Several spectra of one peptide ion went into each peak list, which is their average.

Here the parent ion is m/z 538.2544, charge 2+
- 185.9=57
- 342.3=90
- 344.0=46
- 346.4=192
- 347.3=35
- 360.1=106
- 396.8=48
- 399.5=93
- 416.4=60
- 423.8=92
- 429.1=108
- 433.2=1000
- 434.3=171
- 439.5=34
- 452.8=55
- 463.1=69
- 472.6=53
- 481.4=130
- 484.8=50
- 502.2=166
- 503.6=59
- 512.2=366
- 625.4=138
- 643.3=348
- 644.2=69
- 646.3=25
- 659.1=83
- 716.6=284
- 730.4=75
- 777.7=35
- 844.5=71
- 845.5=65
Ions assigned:
342.3: b3-18
346.4: y3
360.1: b3
433.2: y4
434.3: y4 isotope
502.2: a5
512.2: b5-18
625.4: b6-18
643.3: b6
644.2: b6 isotope
716.6: y7
730.4: b7
844.5: b8
ID: DDEGLLSNGR [99%]
PTMs: none
Formula: C42H70N14O19
Share of listed intensity explained: 72%
Protein match: Intermembrane phospholipid transporter YhdP (yhdP, P46474)
Protein positions: 205-214

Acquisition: Taxon: Escherichia coli. The fragments were produced by CID. Fragment tolerance: 0.5 m/z.